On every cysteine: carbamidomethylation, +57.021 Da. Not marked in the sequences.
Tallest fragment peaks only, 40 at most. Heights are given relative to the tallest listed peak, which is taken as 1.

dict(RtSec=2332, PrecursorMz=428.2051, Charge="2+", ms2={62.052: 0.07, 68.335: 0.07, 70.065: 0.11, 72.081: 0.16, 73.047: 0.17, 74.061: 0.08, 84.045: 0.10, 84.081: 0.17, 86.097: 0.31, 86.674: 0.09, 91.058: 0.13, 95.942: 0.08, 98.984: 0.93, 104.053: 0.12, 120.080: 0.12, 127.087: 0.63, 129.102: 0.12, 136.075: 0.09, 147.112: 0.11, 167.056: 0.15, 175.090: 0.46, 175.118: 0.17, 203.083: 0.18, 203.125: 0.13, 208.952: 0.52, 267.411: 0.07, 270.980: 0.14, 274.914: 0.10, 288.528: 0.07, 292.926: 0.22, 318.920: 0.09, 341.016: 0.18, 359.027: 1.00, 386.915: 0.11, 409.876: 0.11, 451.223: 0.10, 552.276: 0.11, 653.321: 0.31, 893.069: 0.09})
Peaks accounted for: 175.118 is y1, 451.223 is y3, 552.276 is y4, 653.321 is y5, 203.083 is b2, 175.090 is a2, 74.061 is imm T, 84.045 is imm E-H2O, 104.053 is imm M, 120.080 is imm F
Shortlist:
* AMTTFER (99%)
Mods: none
Elemental formula: C36H58N10O12S
Monoisotopic mass: 854.3956 Da
Mass error: +0.0 ppm
Bond coverage: 4 of 6
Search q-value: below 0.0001
Taxon: Bacillus atrophaeus
Stretches of unproven order: A1-M2, F5-E6

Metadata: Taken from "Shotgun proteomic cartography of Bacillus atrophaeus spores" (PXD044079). Species: Bacillus atrophaeus ATCC 9372. Sample details: strain: ATCC 9372; material: spores; extract: SDS-PAGE single band, trypsin digest. Protease for the digest: trypsin. Spectra were acquired on Q Exactive HF.